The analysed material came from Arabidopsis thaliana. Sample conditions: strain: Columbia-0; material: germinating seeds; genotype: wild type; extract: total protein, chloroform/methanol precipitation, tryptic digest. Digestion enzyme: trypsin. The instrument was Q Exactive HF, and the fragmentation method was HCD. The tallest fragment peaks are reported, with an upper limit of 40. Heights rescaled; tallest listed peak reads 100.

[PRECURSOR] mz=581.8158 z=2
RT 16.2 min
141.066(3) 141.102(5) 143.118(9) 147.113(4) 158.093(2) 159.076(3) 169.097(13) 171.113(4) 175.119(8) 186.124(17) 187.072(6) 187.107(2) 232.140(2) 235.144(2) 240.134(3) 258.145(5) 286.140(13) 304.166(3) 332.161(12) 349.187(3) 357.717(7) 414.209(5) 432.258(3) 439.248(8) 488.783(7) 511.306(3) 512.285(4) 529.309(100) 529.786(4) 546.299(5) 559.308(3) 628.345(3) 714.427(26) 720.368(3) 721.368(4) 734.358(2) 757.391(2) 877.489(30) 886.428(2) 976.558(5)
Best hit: ADVYK(cam)PSLGR
Est. probability: 90%
PTMs: carbamidomethylation on K5; Theoretical neutral mass: 1161.6142 Da; Precursor error: +2.4 ppm; Intensity explained: 73%; Observed mass: 1161.617 Da
Fragment matches:
141.066(3) [?] 141.102(5) [?] 143.118(9) [int LG-CO] 147.113(4) [?] 158.093(2) [y1-NH3] 159.076(3) [a2] 169.097(13) [?] 171.113(4) [int LG] 175.119(8) [y1] 186.124(17) [?] 187.072(6) [b2] 187.107(2) [?] 232.140(2) [y2] 235.144(2) [?] 240.134(3) [?] 258.145(5) [a3] 286.140(13) [b3] 304.166(3) [?] 332.161(12) [?] 349.187(3) [int YK(cam)] 357.717(7) [y6(2+)] 414.209(5) [?] 432.258(3) [y4] 439.248(8) [y7(2+)] 488.783(7) [y8(2+)] 511.306(3) [?] 512.285(4) [y5-NH3] 529.309(100) [y5] 529.786(4) [?] 546.299(5) [y9(2+)] 559.308(3) [?] 628.345(3) [?] 714.427(26) [y6] 720.368(3) [?] 721.368(4) [?] 734.358(2) [?] 757.391(2) [?] 877.489(30) [y7] 886.428(2) [?] 976.558(5) [y8]